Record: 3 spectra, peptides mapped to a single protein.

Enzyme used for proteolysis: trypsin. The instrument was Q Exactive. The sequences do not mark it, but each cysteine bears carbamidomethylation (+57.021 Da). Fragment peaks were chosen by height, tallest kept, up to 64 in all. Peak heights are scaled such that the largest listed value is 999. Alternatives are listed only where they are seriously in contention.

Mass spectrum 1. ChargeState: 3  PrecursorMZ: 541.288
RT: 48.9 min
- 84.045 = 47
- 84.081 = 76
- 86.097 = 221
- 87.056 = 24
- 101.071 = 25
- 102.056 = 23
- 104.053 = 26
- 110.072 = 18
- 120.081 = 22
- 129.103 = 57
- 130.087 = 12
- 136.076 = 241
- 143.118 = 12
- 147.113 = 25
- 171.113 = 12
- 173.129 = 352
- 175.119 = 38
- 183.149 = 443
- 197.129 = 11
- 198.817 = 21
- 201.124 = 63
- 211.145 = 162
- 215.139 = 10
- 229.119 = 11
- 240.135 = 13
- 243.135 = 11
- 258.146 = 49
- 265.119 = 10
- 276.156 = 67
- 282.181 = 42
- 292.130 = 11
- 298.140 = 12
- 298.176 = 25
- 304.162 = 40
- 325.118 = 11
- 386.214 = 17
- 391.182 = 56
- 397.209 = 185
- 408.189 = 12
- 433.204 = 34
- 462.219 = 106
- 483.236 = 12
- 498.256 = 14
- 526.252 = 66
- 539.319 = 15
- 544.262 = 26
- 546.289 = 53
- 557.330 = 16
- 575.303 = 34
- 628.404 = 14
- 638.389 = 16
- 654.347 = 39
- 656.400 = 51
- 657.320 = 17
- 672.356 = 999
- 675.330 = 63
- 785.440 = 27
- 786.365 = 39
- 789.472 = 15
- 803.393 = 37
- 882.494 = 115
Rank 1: KLVESVYQELEER
ID confidence: 99%
Peaks accounted for: 175.119 y1, 304.162 y2, 433.204 y3, 546.289 y4, 675.330 y5, 803.393 y6, 557.330 b5, 656.400 b6, 657.320 y5-H2O, 786.365 y6-NH3, 539.319 b5-H2O, 638.389 b6-H2O, 628.404 a6, 84.045 Imm-E-H2O, 84.081 Imm-K-NH3, 86.097 Imm-L/I, 101.071 Imm-Q, 102.056 Imm-E, 136.076 Imm-Y
Likely co-fragmented peptide: SLPIPLADEK, charge 2, m/z 541.81; its peaks: 147.113 y1, 201.124 b2, 276.156 y2, 298.176 b3, 391.182 y3, 462.219 y4, 575.303 y5, 672.356 y6, 785.440 y7, 882.494 y8

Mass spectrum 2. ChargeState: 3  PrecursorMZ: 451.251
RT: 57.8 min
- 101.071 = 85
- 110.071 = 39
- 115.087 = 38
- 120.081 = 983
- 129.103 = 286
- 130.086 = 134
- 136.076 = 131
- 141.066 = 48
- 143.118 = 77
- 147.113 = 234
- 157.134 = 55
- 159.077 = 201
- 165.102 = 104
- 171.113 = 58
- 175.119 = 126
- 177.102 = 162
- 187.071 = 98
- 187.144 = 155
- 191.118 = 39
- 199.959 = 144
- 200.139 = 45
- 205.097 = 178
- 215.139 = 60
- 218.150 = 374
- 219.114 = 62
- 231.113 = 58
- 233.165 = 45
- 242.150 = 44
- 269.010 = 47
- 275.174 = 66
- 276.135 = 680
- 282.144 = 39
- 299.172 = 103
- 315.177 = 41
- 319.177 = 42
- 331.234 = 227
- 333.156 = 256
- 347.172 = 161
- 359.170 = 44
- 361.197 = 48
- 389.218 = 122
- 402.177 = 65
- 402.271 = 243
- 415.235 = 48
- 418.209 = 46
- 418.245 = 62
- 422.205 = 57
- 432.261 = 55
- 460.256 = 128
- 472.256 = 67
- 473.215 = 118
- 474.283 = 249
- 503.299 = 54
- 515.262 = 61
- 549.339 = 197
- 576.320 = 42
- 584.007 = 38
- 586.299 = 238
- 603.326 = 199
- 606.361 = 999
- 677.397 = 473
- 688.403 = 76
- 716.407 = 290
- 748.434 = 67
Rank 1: FQGLASAAGFALAK
ID confidence: 99%
Peaks accounted for: 147.113 y1, 218.150 y2, 331.234 y3, 402.271 y4, 549.339 y5, 275.174 y5^2+, 606.361 y6, 677.397 y7, 748.434 y8, 276.135 b2, 333.156 b3, 129.103 y1-H2O, 130.086 y1-NH3, 200.139 y2-H2O, 586.299 b6-H2O, 141.066 int. AS-H2O, 143.118 int. GL-CO, 159.077 int. AS, 171.113 int. GL, 177.102 int. GF-CO, 191.118 int. FA-CO, 205.097 int. GF, 219.114 int. FA, 242.150 int. GLA, 299.172 int. QGL, 347.172 int. AAGF, 389.218 int. GFAL, 101.071 Imm-Q, 120.081 Imm-F

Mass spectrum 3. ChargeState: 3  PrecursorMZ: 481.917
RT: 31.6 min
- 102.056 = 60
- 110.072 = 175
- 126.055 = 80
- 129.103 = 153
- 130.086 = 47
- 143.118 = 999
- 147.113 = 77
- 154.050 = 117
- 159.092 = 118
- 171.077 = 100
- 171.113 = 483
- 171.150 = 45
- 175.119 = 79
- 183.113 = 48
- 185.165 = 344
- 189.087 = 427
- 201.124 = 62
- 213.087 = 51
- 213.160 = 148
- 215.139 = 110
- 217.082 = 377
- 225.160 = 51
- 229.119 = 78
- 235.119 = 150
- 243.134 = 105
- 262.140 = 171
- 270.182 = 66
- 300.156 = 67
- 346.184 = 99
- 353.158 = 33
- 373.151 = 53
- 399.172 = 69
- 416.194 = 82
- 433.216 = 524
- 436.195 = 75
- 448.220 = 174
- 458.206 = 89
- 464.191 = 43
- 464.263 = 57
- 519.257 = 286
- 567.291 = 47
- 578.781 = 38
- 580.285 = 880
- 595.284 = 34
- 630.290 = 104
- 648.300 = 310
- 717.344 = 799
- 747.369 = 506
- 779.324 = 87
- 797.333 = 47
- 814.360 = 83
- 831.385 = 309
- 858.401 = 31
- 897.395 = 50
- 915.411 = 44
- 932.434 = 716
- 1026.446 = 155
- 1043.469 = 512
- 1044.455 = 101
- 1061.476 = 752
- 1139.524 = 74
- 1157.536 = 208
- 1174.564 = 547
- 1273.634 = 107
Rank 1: AVVLETNHFSGNR
ID confidence: 99%
Peaks accounted for: 175.119 y1, 346.184 y3, 433.216 y4, 580.285 y5, 717.344 y6, 831.385 y7, 416.194 y7^2+, 932.434 y8, 1061.476 y9, 1174.564 y10, 1273.634 y11, 171.113 b2, 270.182 b3, 814.360 y7-NH3, 915.411 y8-NH3, 458.206 y8-NH3^2+, 1043.469 y9-H2O, 1044.455 y9-NH3, 1157.536 y10-NH3, 578.781 y10-H2O^2+, 143.118 a2, 185.165 int. VL-CO, 213.160 int. VL, 215.139 int. LE-CO, 243.134 int. LE, 353.158 int. TNH, 102.056 Imm-E, 110.072 Imm-H
Likely co-fragmented peptide: SEVEAWDK, charge 2, m/z 482.23; its peaks: 147.113 y1, 217.082 b2, 262.140 y2, 448.220 y3, 519.257 y4, 648.300 y5, 747.369 y6

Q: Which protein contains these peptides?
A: Phosphoenolpyruvate-protein phosphotransferase (ptsI, A0A0B7GSZ7, Treponema phagedenis).

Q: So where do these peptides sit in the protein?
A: FQGLASAAGFALAK (4-17), AVVLETNHFSGNR (18-30), KLVESVYQELEER (406-418).

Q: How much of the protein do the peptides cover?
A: 7% of the sequence (40 out of 544 residues).